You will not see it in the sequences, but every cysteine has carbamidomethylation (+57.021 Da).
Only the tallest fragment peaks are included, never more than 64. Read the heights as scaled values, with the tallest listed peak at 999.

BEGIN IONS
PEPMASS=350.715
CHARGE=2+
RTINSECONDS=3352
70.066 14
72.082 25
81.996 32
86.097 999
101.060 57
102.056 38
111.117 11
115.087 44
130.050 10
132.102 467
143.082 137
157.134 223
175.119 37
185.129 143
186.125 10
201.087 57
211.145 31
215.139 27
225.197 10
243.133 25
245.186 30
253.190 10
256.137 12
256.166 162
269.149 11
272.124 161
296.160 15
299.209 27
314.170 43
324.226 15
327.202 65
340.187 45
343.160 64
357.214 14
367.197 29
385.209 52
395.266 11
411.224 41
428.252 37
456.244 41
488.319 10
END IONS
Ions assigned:
ion	m/z
L/I immonium	86.10
E immonium	102.06
internal AA-CO	115.09
y(1)	132.10
internal AA	143.08
a(2)	157.13
b(2)	185.13
internal AE	201.09
internal EL-CO	215.14
internal EL	243.13
y(2)	245.19
b(3)	256.17
internal AAE	272.12
internal AEL-H2O	296.16
a(4)	299.21
internal AEL	314.17
b(4)	327.20
internal LAAE	385.21
a(5)	428.25
b(5)	456.24
Suggested sequence: ALAAELL 80%; or ALAAEII 15%
Leucine and isoleucine cannot be told apart here.

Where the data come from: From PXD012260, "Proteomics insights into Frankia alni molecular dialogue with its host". Species: Frankia alni ACN14a. Sample details: strain: ACN14a. Cleavage enzyme: trypsin. Mass spectrometer used: Q Exactive.